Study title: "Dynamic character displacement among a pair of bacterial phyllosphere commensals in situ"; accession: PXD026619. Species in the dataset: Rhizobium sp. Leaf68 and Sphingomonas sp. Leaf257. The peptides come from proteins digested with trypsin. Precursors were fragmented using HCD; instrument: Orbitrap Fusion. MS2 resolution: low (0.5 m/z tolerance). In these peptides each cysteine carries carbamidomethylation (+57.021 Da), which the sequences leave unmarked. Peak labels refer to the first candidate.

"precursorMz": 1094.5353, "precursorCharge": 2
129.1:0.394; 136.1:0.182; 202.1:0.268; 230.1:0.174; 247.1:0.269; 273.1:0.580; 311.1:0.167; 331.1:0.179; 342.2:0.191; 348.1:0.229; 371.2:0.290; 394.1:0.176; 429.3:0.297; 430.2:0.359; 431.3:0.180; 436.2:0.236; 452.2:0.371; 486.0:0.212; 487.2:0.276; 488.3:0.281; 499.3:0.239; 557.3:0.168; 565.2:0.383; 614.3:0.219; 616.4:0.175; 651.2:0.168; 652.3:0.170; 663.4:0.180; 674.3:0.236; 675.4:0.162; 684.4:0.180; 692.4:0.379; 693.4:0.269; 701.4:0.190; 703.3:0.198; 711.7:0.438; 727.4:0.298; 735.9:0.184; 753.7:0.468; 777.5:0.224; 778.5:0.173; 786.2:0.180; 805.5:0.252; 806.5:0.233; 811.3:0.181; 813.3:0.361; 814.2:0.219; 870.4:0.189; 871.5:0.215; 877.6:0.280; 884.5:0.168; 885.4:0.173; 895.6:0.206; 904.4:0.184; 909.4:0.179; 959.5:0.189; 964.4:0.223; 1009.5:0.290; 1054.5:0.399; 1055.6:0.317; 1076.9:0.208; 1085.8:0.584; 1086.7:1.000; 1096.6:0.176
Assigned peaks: {"y_1-H2O": 129.1, "Imm-Y": 136.1, "b_2": 202.1, "b_3": 273.1, "y_3": 371.2, "b_4": 436.2, "y_4": 499.3, "y_5": 614.3, "b_6-H2O": 674.3, "b_6 or y_13 2+": 692.4, "a_7": 777.5, "b_7": 805.5, "y_7": 813.3, "y_7 isotope": 814.2, "y_8": 884.5, "b_8": 904.4, "y_10": 1054.5, "y_10 isotope": 1055.6, "prec-H2O 2+": 1085.8}
Putative IDs:
1) NSAYKQIVDDGLAAQDQHSK (99%)
Theoretical neutral mass: 2187.0556 Da | Error: +0.2 ppm | Matched intensity: 34% | Cleavages seen: 11 of 19 | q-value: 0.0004 | Order not fixed by the main ion series: N1-S2, K5-I7, G11-L12, A14-Q15, H18-K20